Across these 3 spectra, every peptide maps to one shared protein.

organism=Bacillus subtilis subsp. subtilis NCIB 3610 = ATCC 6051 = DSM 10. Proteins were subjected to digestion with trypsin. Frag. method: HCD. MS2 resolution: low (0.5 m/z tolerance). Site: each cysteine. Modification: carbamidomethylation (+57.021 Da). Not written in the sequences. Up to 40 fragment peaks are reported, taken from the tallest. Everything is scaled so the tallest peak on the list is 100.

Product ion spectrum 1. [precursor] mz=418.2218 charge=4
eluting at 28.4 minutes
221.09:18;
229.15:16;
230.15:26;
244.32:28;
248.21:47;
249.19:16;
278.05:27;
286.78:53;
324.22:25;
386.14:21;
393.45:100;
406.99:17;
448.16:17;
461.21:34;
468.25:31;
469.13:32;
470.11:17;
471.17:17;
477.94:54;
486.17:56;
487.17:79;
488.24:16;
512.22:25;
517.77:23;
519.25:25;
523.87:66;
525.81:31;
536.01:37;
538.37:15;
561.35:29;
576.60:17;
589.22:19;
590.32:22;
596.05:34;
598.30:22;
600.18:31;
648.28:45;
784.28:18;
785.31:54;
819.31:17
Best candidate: TNRDIVWHEASITK [99%]
Peak assignments:
mz,ion
230.15,y2-18
244.32,b4(2+)
248.21,y2
393.45,y7(2+)
448.16,y4
469.13,b4-18
486.17,y8(2+)
487.17,b4
488.24,b4 isotope
512.22,b8(2+)
519.25,y5
523.87,y13(3+)
536.01,y9(2+)
576.60,b9(2+)
600.18,b5
648.28,y6
785.31,y7

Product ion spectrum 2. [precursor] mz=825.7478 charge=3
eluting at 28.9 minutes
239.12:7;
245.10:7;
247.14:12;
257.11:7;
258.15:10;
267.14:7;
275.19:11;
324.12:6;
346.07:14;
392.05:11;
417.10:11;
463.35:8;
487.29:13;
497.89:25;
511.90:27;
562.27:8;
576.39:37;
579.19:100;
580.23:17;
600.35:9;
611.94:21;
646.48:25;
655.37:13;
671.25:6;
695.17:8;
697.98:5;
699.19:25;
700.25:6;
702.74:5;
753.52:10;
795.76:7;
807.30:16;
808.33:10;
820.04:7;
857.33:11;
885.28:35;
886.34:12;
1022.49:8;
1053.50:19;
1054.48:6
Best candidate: TNRDIVWHEASITKEEYQQK [99%]
Peak assignments:
mz,ion
257.11,y2-18
258.15,y2-17
275.19,y2
487.29,b4
511.90,b8(2+)
576.39,b9(2+)
600.35,b5
611.94,b10(2+)
646.48,b11-18(2+)
655.37,b11(2+)
695.17,y5
699.19,b6
700.25,b6 isotope
753.52,b13-18(2+)
795.76,y13(2+)
807.30,y6-17
808.33,y6-17 isotope
820.04,p-18(3+)
885.28,b7
886.34,b7 isotope
1022.49,b8
1053.50,y8
1054.48,y8 isotope

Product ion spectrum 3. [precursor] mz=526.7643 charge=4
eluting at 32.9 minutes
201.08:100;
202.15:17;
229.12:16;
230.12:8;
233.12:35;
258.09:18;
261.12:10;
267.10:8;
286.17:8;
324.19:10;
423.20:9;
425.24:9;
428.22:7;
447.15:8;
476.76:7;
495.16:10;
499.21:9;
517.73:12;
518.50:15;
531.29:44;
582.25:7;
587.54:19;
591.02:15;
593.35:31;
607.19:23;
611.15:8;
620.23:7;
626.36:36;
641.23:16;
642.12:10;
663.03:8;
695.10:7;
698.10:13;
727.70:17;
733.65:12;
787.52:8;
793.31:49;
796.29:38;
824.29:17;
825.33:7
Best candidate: DIVWHEASITKEEYQQK [99%]
Peak assignments:
mz,ion
201.08,a2
229.12,b2
258.09,y2-17 or b4(2+)
476.76,y7(2+)
531.29,y13(3+)
593.35,y14(3+)
626.36,y15(3+)
641.23,b11(2+)
663.03,y11(2+)
695.10,y5
727.70,y12(2+)
796.29,y13(2+)
824.29,y6
825.33,y6 isotope

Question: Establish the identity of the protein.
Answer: Probable adenylyl-sulfate kinase (cysC, O34577).

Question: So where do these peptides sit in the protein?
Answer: TNRDIVWHEASITK (2-15), TNRDIVWHEASITKEEYQQK (2-21), DIVWHEASITKEEYQQK (5-21).

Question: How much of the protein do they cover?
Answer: Out of 197 residues, 20; that is 10%.